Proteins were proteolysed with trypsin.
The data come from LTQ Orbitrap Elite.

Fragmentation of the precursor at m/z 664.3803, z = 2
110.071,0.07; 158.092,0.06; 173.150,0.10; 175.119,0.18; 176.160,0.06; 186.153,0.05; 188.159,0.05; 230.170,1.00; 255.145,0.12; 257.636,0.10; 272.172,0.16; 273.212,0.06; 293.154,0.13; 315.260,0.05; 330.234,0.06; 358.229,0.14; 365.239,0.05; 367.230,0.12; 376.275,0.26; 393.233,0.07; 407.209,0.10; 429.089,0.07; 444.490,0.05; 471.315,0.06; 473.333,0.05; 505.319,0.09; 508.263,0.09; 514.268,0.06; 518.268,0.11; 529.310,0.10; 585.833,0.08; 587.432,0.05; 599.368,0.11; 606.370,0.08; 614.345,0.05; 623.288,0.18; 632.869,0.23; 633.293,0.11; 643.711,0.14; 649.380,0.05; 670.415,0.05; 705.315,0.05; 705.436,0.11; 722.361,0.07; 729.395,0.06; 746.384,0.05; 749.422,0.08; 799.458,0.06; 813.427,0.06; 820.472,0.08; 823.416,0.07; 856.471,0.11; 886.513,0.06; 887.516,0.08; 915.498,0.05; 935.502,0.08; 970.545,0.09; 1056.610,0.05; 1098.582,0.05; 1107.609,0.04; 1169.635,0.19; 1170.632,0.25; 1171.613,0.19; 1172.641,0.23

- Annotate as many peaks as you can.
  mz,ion
175.119,y1 +R
272.172,y2 +P
529.310,y5 +GLS
729.395,y7 +AE
970.545,y9 +LQ
358.229,b1 +[TMT6plex]-Q
471.315,b2 +L
599.368,b3 +Q
670.415,b4 +A
799.458,b5 +E
856.471,b6 +G
158.092,y1-NH3
255.145,y2-NH3
330.234,a1
230.170,cleaved tag

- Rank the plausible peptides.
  {"[TMT6plex]-QLQAEGLSPR": "confident"}

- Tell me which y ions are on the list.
  y1, y2, y5, y7 and y9.

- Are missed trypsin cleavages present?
  No site was missed.

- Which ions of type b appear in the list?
  b1, b2, b3, b4, b5 and b6.